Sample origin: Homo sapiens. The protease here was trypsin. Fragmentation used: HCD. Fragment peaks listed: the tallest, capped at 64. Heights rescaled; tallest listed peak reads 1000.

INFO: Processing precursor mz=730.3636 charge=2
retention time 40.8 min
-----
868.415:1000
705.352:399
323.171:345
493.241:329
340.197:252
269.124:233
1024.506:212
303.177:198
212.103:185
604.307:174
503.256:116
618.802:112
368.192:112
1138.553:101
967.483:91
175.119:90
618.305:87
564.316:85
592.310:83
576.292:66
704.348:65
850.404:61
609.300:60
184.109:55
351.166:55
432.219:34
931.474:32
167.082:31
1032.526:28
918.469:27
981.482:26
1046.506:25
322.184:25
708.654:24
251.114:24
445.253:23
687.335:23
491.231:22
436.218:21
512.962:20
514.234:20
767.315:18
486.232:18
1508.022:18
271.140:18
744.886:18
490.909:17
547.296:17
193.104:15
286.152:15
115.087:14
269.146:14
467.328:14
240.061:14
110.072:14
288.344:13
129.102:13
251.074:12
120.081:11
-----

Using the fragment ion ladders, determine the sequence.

The precursor at m/z 730.3636, charge 2+, has a neutral mass of 1458.713 Da.

Beginning at water plus a proton (19.018), read the y ions from the C-terminus:
y1 175.119: +156.101 = R
y2 303.177: +128.058 = Q
y3 432.219: +129.042 = E
y4 503.256: +71.037 = A
y5 604.307: +101.051 = T
y6 705.352: +101.045 = T
y7 868.415: +163.063 = Y
y8 967.483: +99.068 = V
y9 1024.506: +57.023 = G
y10 1138.553: +114.047 = N
Last y -> MH+ (whole peptide): 321.17 = a stretch of undetermined residues

b series, read from the N-terminus, starting from a proton (1.007):
b 436.218: +435.211 = a stretch of undetermined residues
b 493.241: +57.023 = G
b 592.310: +99.069 = V

Partial sequence: <321.17>NGVYTTAEQR.

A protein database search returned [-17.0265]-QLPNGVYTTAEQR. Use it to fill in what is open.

321.17 Da is [-17.0265]-QLP, whose residues add up to 321.169.
Peptide mass: 1458.710 Da (calculated).

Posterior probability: 99%
Fragment matches:
m/z 175.119: y1
m/z 303.177: y2
m/z 432.219: y3
m/z 503.256: y4
m/z 604.307: y5
m/z 705.352: y6
m/z 868.415: y7
m/z 967.483: y8
m/z 1024.506: y9
m/z 1138.553: y10
m/z 618.305: y11++
m/z 436.218: b4
m/z 493.241: b5
m/z 592.310: b6
m/z 286.152: y2-NH3
m/z 486.232: y4-NH3
m/z 687.335: y6-H2O
m/z 850.404: y7-H2O
m/z 609.300: y11-H2O++
m/z 564.316: a6
m/z 184.109: PN-CO internal
m/z 212.103: PN internal
m/z 269.124: PNG internal
m/z 271.140: NGV internal
m/z 368.192: PNGV internal
m/z 618.802: y11++ M+1